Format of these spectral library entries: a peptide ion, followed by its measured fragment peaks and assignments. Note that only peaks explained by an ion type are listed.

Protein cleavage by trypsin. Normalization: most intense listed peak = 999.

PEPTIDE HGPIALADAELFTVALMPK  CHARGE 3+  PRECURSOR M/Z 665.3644
120.08 897 immonium F
129.10 275 y1-H2O
130.09 113 y1-NH3
147.11 145 y1
157.13 151 int IA-CO
159.08 134 int AD-CO
185.13 121 int IA
187.07 119 int AD
227.14 86 y2-NH3
244.16 866 y2
375.20 157 y3
476.26 280 b5
559.33 122 y5
589.34 436 b6
658.39 301 y6
660.38 181 b7
759.44 283 y7
775.41 519 b8
846.44 112 b9
906.51 400 y8
975.49 999 b10
1088.57 304 b11
Match confidence: 99%

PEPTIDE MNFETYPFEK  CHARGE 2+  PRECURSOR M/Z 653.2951
102.06 97 immonium E
104.05 322 immonium M
120.08 674 immonium F
129.10 341 y1-H2O
130.09 131 y1-NH3
136.08 582 immonium Y
147.11 204 y1
217.13 85 int PF-CO
218.10 52 a2
229.06 188 b2-NH3
234.12 113 int NF-CO
245.13 108 int PF
246.09 528 b2
249.12 82 int FE-CO
258.14 147 y2-H2O
262.12 108 int NF
276.15 174 y2
277.12 79 int FE
374.17 258 int PFE
393.16 58 b3
423.22 80 y3
502.26 33 y4-H2O
520.28 999 y4
683.34 182 y5
784.39 322 y6
895.42 117 y7-H2O
913.43 203 y7
1060.50 214 y8
1174.54 71 y9
Match confidence: 99%

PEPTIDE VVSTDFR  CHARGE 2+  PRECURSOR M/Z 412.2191
120.08 156 immonium F
158.09 56 y1-NH3
169.10 13 int VS-H2O
171.15 869 a2
175.12 192 y1
187.11 45 int VS
199.14 188 b2
261.12 13 y4-NH3^2
263.10 13 int DF
286.10 15 int STD-H2O
304.11 25 int STD
305.16 85 y2-NH3
322.19 999 y2
437.21 47 y3
538.26 53 y4
607.28 17 y5-H2O
608.27 22 y5-NH3
625.29 996 y5
706.35 18 y6-H2O
724.36 234 y6
Match confidence: 99%

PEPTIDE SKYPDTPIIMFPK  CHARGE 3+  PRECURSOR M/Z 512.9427
120.08 999 immonium F
129.10 444 y1-H2O
130.09 133 y1-NH3
136.08 272 immonium Y
147.11 136 y1
183.15 123 int PI-CO
211.14 124 int PI
216.13 88 b2
227.18 84 int II
244.17 465 y2
314.13 68 int PDT
379.20 77 b3
391.23 106 y3
423.25 100 y7^2
522.27 222 y4
591.28 94 b5
635.36 333 y5
674.31 95 b6-H2O
692.32 88 b6
748.44 89 y6
845.50 79 y7
Match confidence: 99%

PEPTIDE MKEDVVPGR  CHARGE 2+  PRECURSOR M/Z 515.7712
104.05 49 immonium M
175.12 153 y1
260.14 133 b2
312.17 135 y3-NH3
329.19 365 y3
344.15 39 int EDV
389.18 122 b3
428.26 238 y4
441.74 32 y8-NH3^2
450.25 172 y8^2
527.33 479 y5
642.36 406 y6
753.39 86 y7-H2O
771.40 999 y7
899.49 77 y8
Match confidence: 99%

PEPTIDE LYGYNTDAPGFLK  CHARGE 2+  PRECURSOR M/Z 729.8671
120.08 54 immonium F
129.10 137 y1-H2O
130.09 64 y1-NH3
136.08 999 immonium Y
147.11 141 y1
193.10 61 int YG-CO
221.09 64 int YG
249.16 643 a2
260.20 41 y2
277.15 284 b2
302.15 48 int PGF
334.18 260 b3
415.23 40 int PGFL
561.34 673 y5
632.37 298 y6
747.40 112 y7
848.45 159 y8
945.46 134 y9-NH3
962.49 249 y9
1125.56 58 y10
1182.58 447 y11
Match confidence: 99%